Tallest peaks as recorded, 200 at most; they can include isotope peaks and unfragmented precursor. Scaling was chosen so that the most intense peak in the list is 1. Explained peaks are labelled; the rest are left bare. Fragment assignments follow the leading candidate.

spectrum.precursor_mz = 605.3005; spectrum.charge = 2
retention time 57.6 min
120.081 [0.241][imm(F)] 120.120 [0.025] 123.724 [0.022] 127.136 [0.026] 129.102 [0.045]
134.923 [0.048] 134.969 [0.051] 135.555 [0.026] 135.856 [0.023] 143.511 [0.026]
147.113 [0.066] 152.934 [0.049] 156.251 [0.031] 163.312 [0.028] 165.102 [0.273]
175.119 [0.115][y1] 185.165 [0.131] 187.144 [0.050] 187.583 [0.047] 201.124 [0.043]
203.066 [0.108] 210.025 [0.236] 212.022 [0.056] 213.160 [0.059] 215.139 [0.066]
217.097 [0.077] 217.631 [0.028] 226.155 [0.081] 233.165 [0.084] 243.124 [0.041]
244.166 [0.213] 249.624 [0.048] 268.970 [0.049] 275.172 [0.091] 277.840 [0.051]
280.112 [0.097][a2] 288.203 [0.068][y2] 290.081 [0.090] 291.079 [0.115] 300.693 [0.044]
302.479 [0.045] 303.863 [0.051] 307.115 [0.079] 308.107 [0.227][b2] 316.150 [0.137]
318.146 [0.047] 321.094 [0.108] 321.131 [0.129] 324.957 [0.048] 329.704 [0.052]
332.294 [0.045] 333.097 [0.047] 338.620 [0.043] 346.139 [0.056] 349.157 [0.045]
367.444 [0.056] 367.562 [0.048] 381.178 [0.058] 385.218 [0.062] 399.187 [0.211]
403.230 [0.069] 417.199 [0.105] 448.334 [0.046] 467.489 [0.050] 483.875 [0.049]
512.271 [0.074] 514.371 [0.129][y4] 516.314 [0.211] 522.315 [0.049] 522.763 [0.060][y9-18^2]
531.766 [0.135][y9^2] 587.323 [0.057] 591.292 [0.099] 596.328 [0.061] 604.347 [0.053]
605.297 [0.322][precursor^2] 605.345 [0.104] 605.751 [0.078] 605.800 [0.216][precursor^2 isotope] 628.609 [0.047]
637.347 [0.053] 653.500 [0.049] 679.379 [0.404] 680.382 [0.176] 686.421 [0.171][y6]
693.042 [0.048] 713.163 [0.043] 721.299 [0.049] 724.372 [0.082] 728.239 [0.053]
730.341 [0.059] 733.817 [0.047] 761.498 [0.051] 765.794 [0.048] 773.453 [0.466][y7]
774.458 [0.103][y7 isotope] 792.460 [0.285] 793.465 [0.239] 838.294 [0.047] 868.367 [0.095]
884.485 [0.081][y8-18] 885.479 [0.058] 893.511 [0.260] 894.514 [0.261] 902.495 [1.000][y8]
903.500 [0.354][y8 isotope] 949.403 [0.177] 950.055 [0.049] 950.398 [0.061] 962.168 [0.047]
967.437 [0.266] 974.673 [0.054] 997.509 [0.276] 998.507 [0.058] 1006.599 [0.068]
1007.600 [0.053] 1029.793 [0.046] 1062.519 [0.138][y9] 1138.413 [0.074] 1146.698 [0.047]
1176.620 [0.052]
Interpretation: FC(cam)ESGDILIR (0.99)
Mods: carbamidomethylation on C2; Monoisotopic mass: 1208.5860 Da; Mass error: +0.4 ppm; Explained intensity: 31%; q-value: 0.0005; Protein's organism: Dehalococcoides mccartyi; Measured neutral mass: 1208.586 Da; Residues the ladder does not order: G5-D6
Probable co-eluting peptide: SDLTLYIQQK/2 at m/z 604.83, with y1 147.113, b2 203.066, y2 275.172, b3 316.150, y3 403.230, b4 417.199, y4 516.314, y5 679.379, y6 792.460, y7 893.511, y8 1006.599

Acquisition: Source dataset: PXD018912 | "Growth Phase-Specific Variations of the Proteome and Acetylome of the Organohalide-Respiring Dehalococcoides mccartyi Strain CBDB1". The sample analysed here came from Dehalococcoides mccartyi CBDB1. Sample conditions: strain: CBDB1; material: cells; medium: carbonate-buffered synthetic medium with acetate, hydrogen and 1,2,3-trichlorobenzene. Protein digestion was performed with trypsin.